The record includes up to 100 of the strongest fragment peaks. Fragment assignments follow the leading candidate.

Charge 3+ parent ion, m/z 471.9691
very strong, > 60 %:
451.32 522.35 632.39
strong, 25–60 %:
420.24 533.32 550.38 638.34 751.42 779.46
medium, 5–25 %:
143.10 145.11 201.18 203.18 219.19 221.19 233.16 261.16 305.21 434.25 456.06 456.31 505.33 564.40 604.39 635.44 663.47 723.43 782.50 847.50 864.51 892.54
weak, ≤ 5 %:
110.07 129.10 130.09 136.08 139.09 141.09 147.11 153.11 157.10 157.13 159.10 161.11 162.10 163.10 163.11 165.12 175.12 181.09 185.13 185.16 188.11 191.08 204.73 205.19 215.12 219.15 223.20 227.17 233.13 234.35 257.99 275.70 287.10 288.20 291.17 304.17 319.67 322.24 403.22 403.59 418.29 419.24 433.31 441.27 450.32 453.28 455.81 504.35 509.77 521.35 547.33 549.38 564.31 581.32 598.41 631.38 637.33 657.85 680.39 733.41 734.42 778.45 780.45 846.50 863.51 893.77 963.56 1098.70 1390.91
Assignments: [(275.70, "y2++"), (305.21, "tag ion"), (434.25, "b1"), (451.32, "y1"), (550.38, "y2"), (581.32, "b2"), (638.34, "b3"), (663.47, "y3"), (723.43, "a4"), (733.41, "b4-H2O"), (751.42, "b4"), (846.50, "b5-H2O"), (864.51, "b5")]
Possible peptides: {"(itraq8)-EFGLLVK(itraq8)": 0.90}
Molecular formula: C53[13C]14H112N14[15N]2O16 | Monoisotopic mass: 1412.8853 Da | Error: +0.1 ppm | Explained intensity: 35%
Looks chimeric with: (itraq8)-DLVFLAK(itraq8), 3+, precursor 471.97. Ions: y2 522.35, b2 533.32, b3 632.39, y3 635.44, b4 779.46, y4 782.50, b5 892.54

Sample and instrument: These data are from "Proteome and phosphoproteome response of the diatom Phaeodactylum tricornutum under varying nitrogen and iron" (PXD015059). Species: Phaeodactylum tricornutum. Proteolytic enzyme: trypsin. Instrument for these spectra: LTQ Orbitrap Velos.